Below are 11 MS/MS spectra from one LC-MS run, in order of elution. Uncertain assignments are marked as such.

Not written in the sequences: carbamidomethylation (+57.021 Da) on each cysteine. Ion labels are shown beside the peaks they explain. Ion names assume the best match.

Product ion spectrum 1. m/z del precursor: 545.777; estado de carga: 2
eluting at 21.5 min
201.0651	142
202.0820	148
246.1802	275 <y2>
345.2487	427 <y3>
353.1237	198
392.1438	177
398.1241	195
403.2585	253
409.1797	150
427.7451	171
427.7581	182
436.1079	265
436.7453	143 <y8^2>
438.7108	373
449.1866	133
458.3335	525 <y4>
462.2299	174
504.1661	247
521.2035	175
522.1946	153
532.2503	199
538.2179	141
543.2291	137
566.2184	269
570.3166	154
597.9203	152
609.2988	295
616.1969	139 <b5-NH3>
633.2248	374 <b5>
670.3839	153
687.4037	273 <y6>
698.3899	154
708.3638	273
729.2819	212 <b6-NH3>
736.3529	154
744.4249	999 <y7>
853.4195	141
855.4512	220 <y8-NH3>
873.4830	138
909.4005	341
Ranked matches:
  W[Dioxidation]QGNDIVVK	fairly confident
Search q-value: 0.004 | Neutral mass: 1089.539 Da

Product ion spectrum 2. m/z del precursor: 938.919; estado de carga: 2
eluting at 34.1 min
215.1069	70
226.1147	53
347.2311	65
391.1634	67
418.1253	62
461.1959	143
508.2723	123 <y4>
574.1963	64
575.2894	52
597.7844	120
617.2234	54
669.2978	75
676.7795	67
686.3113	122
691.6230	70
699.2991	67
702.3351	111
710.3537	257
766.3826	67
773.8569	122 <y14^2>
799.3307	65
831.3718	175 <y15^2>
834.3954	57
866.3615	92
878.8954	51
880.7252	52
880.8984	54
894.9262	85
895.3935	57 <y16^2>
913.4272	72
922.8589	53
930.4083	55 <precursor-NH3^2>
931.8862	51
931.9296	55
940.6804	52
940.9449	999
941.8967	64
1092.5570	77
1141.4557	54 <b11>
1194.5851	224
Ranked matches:
  SQN[Deamidated]GGEPDFHAVEPYTK	tentative
Neutral mass: 1875.823 Da

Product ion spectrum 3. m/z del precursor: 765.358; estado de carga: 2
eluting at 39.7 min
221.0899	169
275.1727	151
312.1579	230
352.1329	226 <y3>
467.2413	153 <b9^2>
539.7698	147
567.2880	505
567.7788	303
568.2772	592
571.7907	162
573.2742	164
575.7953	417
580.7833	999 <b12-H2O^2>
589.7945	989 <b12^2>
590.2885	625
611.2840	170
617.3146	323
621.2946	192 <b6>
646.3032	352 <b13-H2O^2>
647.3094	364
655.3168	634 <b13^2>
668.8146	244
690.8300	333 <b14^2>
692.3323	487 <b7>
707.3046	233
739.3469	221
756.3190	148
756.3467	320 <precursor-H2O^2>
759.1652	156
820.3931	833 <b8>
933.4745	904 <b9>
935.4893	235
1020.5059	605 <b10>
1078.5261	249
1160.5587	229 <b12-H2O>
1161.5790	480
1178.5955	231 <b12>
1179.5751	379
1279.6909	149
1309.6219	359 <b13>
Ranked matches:
  LPHSGEAQLSGTMAM	confident
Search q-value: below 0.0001 | Neutral mass: 1528.701 Da

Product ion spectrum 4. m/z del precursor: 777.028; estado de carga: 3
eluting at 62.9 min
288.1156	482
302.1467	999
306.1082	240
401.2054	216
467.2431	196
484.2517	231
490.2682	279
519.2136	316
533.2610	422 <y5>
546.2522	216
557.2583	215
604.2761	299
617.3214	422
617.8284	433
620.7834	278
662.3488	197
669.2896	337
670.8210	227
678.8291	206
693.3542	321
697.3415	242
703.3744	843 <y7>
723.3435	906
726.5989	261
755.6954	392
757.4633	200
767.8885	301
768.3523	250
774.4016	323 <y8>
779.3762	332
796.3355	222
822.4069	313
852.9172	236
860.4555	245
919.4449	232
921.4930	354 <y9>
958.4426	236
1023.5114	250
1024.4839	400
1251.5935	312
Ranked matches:
  KICALDDNVCM[Oxidation]AFAGLTADAR as its M+1 isotope	tentative
  KICALDDN[Deamidated]VCM[Oxidation]AFAGLTADAR	doubtful
The extra dalton could be deamidation or an isotope peak.
Neutral mass: 2328.062 Da (M+1 peak)

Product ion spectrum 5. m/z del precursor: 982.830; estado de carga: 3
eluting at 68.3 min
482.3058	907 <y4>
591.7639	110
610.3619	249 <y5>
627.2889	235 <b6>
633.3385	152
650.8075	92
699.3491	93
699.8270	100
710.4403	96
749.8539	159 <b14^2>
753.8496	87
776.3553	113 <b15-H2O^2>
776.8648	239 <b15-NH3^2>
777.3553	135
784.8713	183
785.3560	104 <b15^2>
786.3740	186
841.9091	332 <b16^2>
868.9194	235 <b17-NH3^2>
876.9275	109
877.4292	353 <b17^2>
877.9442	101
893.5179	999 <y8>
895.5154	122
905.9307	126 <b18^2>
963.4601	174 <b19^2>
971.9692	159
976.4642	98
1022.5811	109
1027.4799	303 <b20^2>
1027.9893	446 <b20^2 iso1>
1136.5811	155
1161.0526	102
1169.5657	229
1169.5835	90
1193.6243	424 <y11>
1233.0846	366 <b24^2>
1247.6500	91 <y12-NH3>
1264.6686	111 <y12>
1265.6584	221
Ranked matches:
  FGGEHVPN[Deamidated]SPFQVTALAGDQPSVQPPLR	tentative
  FGGEHVPNSPFQ[Deamidated]VTALAGDQPSVQPPLR	doubtful
The doubt is over which residue is modified.
Neutral mass: 2945.468 Da

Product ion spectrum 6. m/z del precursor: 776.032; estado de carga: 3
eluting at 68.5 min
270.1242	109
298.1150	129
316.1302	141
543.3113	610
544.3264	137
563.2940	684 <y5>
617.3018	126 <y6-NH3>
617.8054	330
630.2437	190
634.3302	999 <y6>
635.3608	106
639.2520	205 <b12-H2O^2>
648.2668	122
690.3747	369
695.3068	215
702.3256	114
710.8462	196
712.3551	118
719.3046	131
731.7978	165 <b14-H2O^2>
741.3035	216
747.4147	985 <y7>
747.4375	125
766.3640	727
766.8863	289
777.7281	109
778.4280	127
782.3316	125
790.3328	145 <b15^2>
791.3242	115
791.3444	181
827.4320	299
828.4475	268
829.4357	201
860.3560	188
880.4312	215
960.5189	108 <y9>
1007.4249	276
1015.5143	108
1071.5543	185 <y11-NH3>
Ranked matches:
  STESAFHYEADGANVLAGIMSR	tentative
Neutral mass: 2325.074 Da

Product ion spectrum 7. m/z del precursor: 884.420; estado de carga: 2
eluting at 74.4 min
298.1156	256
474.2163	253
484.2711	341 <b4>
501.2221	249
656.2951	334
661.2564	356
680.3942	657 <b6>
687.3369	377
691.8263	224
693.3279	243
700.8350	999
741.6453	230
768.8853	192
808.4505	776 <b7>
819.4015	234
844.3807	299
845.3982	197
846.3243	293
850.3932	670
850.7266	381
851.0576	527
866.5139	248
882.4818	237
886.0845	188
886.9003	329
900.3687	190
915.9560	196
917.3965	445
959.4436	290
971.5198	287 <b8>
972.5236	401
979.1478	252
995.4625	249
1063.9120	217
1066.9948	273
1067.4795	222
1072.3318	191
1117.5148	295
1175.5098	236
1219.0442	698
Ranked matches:
  QLIEPVQYDEQGMAF	leaning
Neutral mass: 1766.825 Da

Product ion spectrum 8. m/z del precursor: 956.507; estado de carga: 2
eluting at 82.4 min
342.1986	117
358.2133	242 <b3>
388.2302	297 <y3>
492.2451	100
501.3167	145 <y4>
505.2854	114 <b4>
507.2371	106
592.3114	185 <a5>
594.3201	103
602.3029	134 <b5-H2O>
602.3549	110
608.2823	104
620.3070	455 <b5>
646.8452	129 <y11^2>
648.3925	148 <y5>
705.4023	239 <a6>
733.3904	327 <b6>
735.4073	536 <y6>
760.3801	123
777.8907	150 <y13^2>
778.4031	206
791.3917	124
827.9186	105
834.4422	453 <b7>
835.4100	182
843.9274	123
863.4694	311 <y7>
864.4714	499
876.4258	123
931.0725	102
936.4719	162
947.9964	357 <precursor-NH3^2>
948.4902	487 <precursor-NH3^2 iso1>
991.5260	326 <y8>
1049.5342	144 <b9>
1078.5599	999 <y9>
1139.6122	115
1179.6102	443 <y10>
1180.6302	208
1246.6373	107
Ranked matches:
  LLMFDLTSQQSFLNVR	confident
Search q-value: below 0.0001 | Neutral mass: 1910.999 Da

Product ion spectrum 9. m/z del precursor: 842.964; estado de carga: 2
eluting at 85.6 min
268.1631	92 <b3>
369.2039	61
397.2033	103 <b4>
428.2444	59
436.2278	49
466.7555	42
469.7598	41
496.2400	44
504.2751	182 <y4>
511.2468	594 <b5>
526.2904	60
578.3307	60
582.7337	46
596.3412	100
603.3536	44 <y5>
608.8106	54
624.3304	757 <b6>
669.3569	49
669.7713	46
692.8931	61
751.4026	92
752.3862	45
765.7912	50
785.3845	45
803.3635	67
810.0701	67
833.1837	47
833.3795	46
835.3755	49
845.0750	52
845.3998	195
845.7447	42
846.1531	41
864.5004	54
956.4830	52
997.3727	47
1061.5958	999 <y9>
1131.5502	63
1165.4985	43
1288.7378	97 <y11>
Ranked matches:
  [Delta:H(2)C(2)]-AAVENLPTFLVELSR	tentative
Neutral mass: 1683.913 Da

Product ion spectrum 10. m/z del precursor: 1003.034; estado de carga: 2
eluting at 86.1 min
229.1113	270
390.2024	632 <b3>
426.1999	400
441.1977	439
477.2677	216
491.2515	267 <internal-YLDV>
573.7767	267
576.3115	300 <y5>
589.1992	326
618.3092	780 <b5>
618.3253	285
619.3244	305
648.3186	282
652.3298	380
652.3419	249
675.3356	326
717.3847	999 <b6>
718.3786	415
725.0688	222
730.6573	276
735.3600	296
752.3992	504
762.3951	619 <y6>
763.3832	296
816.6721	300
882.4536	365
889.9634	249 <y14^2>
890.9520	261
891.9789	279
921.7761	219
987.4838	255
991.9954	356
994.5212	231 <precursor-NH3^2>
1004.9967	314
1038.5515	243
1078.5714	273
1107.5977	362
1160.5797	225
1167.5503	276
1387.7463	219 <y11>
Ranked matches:
  [Delta:H(2)C(2)]-LSYLDVYLIHWPQGFK	tentative
Neutral mass: 2004.053 Da

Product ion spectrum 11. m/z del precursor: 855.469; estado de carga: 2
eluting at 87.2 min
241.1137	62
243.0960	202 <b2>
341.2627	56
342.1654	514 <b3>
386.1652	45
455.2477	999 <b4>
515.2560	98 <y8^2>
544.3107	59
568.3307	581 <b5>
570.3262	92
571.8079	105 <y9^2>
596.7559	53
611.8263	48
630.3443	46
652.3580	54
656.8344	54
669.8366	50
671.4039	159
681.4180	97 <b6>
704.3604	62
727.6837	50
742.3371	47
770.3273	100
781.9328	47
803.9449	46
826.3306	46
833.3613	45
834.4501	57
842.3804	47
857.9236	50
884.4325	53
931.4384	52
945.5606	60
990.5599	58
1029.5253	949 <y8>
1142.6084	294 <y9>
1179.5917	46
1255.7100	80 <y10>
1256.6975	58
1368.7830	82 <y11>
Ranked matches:
  [Delta:H(2)C(2)]-TDVLILPEEVEWIK	tentative
Neutral mass: 1708.923 Da

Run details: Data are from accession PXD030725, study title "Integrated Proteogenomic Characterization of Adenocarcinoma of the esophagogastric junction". The sample analysed here came from Homo sapiens. Sample details: material: esophagogastric junction tissue. Proteins were subjected to digestion with trypsin. Run on autoflex.